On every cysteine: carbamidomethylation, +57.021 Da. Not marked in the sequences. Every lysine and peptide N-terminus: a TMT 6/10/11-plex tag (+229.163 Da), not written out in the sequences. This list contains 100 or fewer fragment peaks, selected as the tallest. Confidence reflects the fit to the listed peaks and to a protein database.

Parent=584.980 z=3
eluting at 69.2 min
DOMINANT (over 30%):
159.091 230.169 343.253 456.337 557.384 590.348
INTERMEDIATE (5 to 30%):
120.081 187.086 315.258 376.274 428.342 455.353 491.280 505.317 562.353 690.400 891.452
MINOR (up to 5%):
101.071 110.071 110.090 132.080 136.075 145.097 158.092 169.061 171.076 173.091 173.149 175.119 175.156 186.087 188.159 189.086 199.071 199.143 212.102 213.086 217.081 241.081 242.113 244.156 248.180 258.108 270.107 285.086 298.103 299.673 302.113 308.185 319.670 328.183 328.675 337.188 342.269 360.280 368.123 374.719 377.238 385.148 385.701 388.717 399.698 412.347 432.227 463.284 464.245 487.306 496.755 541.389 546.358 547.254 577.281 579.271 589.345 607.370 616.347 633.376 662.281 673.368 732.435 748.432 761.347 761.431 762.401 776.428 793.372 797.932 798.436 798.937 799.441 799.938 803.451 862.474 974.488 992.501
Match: FNVWDTAGQEK, 99%
Modifications: only the fixed ones
Formula: C74[13C]8H123N17[15N]2O23
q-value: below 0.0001
Neutral mass: 1751.918 Da
Assigned peaks:
- immonium Q, 101.07
- immonium F, 120.08
- immonium W, 159.09
- intact tag, 230.17
- y2-H2O²⁺, 244.16
- y3-H2O²⁺, 308.19
- y4-NH3²⁺, 337.19
- y1, 376.27
- b1, 377.24
- a2, 463.28
- y2-H2O, 487.31
- b2, 491.28
- y2, 505.32
- a3, 562.35
- b3, 590.35
- y3-NH3, 616.35
- y3, 633.38
- y4-NH3, 673.37
- y4, 690.40
- a4, 748.43
- y5, 761.43
- b4, 776.43
- y6, 862.47
- b5, 891.45
- b6-H2O, 974.49
- b6, 992.50

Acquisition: Species sampled: Mus musculus. Conditions of this sample: material: CD4+ T cell blasts; extract: streptavidin affinity purification; mixed: p110δ-AviTag vs control pull-down, unstimulated vs TCR-stimulated. Enzyme: trypsin. Run on Q Exactive Plus, fragmented with HCD.